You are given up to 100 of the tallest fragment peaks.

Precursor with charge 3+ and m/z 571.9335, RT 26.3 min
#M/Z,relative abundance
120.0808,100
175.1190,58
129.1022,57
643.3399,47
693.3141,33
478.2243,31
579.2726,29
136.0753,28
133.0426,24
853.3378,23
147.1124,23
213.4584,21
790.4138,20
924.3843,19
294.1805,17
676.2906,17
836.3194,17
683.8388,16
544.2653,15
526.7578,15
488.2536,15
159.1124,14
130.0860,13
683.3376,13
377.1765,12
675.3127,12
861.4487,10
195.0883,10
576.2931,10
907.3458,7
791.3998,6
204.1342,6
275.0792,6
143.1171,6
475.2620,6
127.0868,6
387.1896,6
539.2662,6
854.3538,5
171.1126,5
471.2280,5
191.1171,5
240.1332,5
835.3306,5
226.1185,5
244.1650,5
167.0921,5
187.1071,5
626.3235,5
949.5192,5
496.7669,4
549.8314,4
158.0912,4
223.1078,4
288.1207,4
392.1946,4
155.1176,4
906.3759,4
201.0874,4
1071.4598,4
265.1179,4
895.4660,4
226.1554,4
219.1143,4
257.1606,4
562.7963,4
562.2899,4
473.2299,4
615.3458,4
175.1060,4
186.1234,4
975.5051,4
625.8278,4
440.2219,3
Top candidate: KQSEAVFAC[Carbamidomethyl]NTTSDR 99%
Modifications: carbamidomethylation on C9; Chemical formula: C69H112N22O27S; Calculated mass: 1712.7788 Da; Bonds covered: 11 of 14; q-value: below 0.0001; From protein: Uncharacterized protein (DPMN_124367, A0A9D4GVG5); Taxon: Dreissena polymorpha; Stretches of unproven order: K1-Q2, S3-E4, S13-D14
Marked peaks:
175.1190: y1 +R
377.1765: y3 +SD
478.2243: y4 +T
579.2726: y5 +T
693.3141: y6 +N
853.3378: y7 +C[Carbamidomethyl]
924.3843: y8 +A
1071.4598: y9 +F
257.1606: b2 +KQ
473.2299: b4 +SE
544.2653: b5 +A
643.3399: b6 +V
790.4138: b7 +F
861.4487: b8 +A
158.0912: y1-NH3
675.3127: y6-H2O
676.2906: y6-NH3
835.3306: y7-H2O
836.3194: y7-NH3
906.3759: y8-H2O
907.3458: y8-NH3
240.1332: b2-NH3
120.0808: b2-H2O 2+
387.1896: b7-NH3 2+
615.3458: a6
143.1171: internal-AV-CO
171.1126: internal-AV
191.1171: internal-FA-CO
201.0874: internal-EA
219.1143: internal-FA
275.0792: internal-C[Carbamidomethyl]N
288.1207: internal-SEA
133.0426: imm(C(cam))

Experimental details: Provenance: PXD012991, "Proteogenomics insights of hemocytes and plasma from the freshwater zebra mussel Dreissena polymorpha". The sample derives from Dreissena polymorpha. Protein digestion was performed with trypsin. Analysis was carried out on Q Exactive.